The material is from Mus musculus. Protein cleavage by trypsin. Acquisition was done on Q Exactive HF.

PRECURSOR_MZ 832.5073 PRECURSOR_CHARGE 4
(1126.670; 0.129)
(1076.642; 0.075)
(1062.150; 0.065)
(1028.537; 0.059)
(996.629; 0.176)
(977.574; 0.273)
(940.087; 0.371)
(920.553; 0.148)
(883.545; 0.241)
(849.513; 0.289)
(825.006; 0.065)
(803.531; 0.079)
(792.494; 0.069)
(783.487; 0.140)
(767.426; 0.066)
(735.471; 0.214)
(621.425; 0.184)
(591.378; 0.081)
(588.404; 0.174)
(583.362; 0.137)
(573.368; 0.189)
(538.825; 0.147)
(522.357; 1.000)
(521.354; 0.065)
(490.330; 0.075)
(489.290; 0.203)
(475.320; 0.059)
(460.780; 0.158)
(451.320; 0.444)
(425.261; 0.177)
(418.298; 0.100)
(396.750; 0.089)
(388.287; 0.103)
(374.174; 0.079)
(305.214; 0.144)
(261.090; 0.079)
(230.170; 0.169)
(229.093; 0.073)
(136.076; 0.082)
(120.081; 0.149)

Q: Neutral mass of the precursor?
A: 3326.000 Da [(m/z − 1.00728) × 4].

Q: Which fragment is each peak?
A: 451.320 y1; 522.357 y2; 621.425 y3; 425.261 y5++; 418.298 b1; 475.320 b2; 588.404 b3; 735.471 b4; 792.494 b5; 849.513 b6; 920.553 b7; 977.574 b8; 1076.642 b9; 783.487 b11++; 883.545 b13++; 940.087 b14++; 996.629 b15++; 1062.150 b16++; 1126.670 b17++; 825.006 b12-H2O++; 229.093 internal NN; 261.090 internal ME; 374.174 internal IME; 490.330 internal GK[TMTpro]; 573.368 internal GK[TMTpro]T-H2O; 591.378 internal GK[TMTpro]T; 120.081 imm(F); 305.214 whole tag

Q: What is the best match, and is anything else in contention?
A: [TMTpro]-IGLFGGAGVGK[TMTpro]TVLIMELINNVAK[TMTpro]
Estimated confidence: 99%
Next best: nothing close

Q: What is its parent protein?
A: ATP synthase F(1) complex catalytic subunit beta, mitochondrial (Atp5f1b, P56480), residues 202 to 225.

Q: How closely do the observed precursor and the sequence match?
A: The calculated m/z is 832.5068, so the error is +0.6 ppm.

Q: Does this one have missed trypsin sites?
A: Cleavage was missed after K11, for a total of 1.